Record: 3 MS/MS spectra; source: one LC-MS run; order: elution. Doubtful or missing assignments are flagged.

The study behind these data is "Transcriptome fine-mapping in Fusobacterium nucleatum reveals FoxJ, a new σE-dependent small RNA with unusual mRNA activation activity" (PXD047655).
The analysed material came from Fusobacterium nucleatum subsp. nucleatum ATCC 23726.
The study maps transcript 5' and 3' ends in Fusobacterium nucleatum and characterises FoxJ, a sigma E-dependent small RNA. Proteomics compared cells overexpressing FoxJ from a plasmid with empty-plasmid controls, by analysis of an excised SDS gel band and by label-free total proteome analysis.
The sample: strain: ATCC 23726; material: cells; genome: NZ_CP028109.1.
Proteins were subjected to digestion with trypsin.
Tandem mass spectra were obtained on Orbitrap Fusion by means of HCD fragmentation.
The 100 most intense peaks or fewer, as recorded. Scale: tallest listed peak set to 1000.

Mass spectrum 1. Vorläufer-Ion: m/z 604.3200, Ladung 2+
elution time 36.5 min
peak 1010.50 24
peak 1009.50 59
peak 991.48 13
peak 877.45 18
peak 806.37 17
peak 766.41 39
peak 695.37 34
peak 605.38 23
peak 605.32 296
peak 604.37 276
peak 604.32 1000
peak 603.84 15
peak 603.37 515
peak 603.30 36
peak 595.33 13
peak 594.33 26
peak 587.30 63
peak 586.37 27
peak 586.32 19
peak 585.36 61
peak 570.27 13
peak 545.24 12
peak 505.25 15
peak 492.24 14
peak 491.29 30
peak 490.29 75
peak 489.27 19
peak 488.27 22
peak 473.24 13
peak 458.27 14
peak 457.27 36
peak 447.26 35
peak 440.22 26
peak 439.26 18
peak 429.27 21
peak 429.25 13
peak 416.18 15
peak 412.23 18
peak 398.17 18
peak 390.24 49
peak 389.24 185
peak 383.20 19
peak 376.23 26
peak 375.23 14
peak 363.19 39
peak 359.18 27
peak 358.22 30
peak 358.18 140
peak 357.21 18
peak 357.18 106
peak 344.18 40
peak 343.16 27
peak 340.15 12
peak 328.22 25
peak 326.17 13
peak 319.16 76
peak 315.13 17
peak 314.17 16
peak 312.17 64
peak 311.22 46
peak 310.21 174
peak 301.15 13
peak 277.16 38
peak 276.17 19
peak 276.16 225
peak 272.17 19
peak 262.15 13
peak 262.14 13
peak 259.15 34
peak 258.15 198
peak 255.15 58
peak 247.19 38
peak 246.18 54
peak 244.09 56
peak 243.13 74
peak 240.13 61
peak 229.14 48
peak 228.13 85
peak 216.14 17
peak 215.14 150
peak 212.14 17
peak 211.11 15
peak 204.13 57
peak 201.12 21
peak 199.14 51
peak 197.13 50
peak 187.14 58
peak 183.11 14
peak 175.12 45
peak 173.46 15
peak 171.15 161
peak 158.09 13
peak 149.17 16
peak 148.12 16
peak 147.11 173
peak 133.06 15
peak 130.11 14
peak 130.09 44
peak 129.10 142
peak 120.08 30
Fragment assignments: 147.11 -> y1 +K, 204.13 -> y2 +G, 319.16 -> y3 +N(deam), 447.26 -> y4 +K, 594.33 -> y5 +F, 695.37 -> y6 +T, 766.41 -> y7 +A, 1009.50 -> y9 +DQ, 505.25 -> y9++, 199.14 -> b2 +VV, 314.17 -> b3 +D, 129.10 -> y1-H2O, 130.09 -> y1-NH3, 301.15 -> y3-H2O, 429.25 -> y4-H2O, 877.45 -> y8-NH3, 991.48 -> y9-H2O, 171.15 -> a2, 604.32 -> parent++, 315.13 -> int DQA, 343.16 -> int VDQ, 416.18 -> int DQAT, 120.08 -> immonium F, 130.11 -> y1-H2O 13C, 148.12 -> y1 13C, 595.33 -> y5 13C, 1010.50 -> y9 13C
Match: VVDQATFKN(deam)GK, 0.99
Protein match: MORN repeat protein (HMPREF0397_1486, D5RE51) | Neutral mass: 1206.625 Da | Order not shown by the fragments: none

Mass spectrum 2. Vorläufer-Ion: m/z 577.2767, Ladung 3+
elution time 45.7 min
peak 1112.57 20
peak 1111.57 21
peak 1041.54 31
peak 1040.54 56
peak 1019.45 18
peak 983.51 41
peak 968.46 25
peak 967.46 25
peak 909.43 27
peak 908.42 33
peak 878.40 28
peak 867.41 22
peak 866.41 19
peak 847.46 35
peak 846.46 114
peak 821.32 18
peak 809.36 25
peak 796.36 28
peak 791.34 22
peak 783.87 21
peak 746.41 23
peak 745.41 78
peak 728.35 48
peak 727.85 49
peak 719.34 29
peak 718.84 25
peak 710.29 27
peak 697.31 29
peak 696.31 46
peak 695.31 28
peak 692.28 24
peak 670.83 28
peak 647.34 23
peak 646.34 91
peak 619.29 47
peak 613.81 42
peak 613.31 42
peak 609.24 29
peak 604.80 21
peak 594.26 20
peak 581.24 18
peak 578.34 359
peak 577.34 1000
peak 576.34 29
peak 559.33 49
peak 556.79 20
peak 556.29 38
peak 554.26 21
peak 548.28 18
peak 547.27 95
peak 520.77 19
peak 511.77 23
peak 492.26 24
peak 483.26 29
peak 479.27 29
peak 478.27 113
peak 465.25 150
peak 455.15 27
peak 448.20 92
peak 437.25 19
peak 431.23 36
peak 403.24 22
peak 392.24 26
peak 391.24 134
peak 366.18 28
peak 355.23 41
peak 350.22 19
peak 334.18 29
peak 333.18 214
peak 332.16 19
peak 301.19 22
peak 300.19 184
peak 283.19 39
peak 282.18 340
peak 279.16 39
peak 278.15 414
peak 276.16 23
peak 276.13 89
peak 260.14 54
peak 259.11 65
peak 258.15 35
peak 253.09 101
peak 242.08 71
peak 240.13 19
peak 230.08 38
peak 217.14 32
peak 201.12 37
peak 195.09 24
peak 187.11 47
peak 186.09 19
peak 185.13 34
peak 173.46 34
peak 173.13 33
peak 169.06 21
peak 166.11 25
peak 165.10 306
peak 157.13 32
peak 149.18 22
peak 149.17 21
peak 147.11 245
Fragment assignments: 147.11 -> y1 +K, 276.16 -> y2 +E, 333.18 -> y3 +G, 448.20 -> y4 +D, 547.27 -> y5 +V, 646.34 -> y6 +V, 745.41 -> y7 +V, 846.46 -> y8 +T, 983.51 -> y9 +H, 492.26 -> y9++, 1040.54 -> y10 +G, 520.77 -> y10++, 1111.57 -> y11 +A, 556.29 -> y11++, 613.31 -> y12++ +N, 670.83 -> y13++ +N(deam), 276.13 -> b2 +FQ, 258.15 -> y2-H2O, 483.26 -> y9-H2O++, 511.77 -> y10-H2O++, 604.80 -> y12-NH3++, 259.11 -> b2-NH3, 230.08 -> int GGN(deam), 282.18 -> int TVV-H2O, 300.19 -> int TVV, 437.25 -> int HTVV, 283.19 -> int TVV-H2O 13C, 301.19 -> int TVV 13C, 334.18 -> y3 13C, 548.28 -> y5 13C, 556.79 -> y11++ 13C, 613.81 -> y12++ 13C, 647.34 -> y6 13C, 746.41 -> y7 13C, 847.46 -> y8 13C, 1041.54 -> y10 13C, 1112.57 -> y11 13C
Match: FQGGN(deam)NAGHTVVVDGEK, 0.75; or FQGGNN(deam)AGHTVVVDGEK, 0.25
Protein match: Adenylosuccinate synthetase (purA, P58793) | Neutral mass: 1728.808 Da

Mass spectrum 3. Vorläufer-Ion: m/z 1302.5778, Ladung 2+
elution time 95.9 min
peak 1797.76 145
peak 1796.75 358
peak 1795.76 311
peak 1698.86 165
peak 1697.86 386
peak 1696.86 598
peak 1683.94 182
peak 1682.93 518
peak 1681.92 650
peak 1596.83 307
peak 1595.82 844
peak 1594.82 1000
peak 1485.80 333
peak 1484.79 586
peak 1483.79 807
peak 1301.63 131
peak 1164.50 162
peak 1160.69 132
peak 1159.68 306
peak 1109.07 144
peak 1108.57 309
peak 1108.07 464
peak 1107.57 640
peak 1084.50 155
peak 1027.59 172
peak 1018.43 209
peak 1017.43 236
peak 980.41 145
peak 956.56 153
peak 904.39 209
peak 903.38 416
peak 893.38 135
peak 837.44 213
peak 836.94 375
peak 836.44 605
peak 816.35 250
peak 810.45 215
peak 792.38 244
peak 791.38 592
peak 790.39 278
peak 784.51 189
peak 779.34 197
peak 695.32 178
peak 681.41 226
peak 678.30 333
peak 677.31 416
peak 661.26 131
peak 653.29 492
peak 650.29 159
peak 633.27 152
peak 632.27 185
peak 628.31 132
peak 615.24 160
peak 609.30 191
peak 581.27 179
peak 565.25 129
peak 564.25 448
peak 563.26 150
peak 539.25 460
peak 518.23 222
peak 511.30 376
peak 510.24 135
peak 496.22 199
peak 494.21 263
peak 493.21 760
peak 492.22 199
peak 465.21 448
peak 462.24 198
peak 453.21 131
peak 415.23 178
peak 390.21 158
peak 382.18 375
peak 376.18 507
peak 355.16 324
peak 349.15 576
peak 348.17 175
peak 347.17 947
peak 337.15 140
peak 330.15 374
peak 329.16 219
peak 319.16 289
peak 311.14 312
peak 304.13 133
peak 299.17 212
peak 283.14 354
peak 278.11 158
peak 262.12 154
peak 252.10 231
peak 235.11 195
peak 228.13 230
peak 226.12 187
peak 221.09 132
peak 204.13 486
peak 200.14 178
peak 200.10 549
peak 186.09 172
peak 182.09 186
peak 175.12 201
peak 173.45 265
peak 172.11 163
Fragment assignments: 204.13 -> y2 +GK, 319.16 -> y3 +N(deam), 376.18 -> y4 +G, 539.25 -> y5 +Y, 653.29 -> y6 +N, 816.35 -> y7 +Y, 903.38 -> y8 +S, 1017.43 -> y9 +N, 1164.50 -> y10 +F, 1795.76 -> y16, 200.10 -> b2 +QA, 347.17 -> b3 +F, 510.24 -> b4 +Y, 581.27 -> b5 +A, 695.32 -> b6 +N, 182.09 -> b2-H2O, 329.16 -> b3-H2O, 330.15 -> b3-NH3, 492.22 -> b4-H2O, 493.21 -> b4-NH3, 563.26 -> b5-H2O, 564.25 -> b5-NH3, 677.31 -> b6-H2O, 678.30 -> b6-NH3, 790.39 -> b7-H2O, 791.38 -> b7-NH3, 172.11 -> a2, 226.12 -> int PAG, 299.17 -> int ANI, 349.15 -> int YAN, 355.16 -> int PAGE, 382.18 -> int AFY, 453.21 -> int AFYA, 462.24 -> int YANI, 496.22 -> int FYAN, 518.23 -> int PAGEY, 632.27 -> int PAGEYN, 348.17 -> b3 13C, 494.21 -> b4-NH3 13C, 565.25 -> b5-NH3 13C, 633.27 -> int PAGEYN 13C, 792.38 -> b7-NH3 13C, 904.39 -> y8 13C, 1018.43 -> y9 13C, 1796.75 -> y16 13C, 1797.76 -> y16 13C2
Match: QAFYANIPAGEYNFNSYNYGN(deam)GK with an M+1 precursor, 0.90
Protein match: Autotransporter beta-domain protein (HMPREF0397_1159, D5RD74) | Neutral mass: 2603.141 Da (M+1 peak) | Order not shown by the fragments: Q1-A2, P8-N13, G22-K23